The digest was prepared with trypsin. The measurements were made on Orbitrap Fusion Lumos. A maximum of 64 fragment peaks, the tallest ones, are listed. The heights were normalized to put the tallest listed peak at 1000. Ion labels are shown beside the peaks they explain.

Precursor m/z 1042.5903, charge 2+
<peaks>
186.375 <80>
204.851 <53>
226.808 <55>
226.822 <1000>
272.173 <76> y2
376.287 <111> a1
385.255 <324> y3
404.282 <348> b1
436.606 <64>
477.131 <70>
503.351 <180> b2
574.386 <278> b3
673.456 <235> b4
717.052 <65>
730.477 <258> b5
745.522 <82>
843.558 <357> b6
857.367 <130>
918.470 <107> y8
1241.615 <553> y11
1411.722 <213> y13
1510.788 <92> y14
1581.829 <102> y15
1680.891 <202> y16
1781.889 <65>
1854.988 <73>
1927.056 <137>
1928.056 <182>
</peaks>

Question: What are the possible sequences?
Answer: (+304.21)-VVAVGLPPESMSLDIPR, probability 0.99

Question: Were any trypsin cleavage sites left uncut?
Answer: Zero missed sites.

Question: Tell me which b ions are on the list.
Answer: b1, b2, b3, b4, b5 and b6.

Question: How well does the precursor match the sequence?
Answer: Theory gives m/z 1042.5909; the error is then -0.6 ppm.

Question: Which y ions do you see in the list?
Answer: y2, y3, y8, y11, y13, y14, y15 and y16.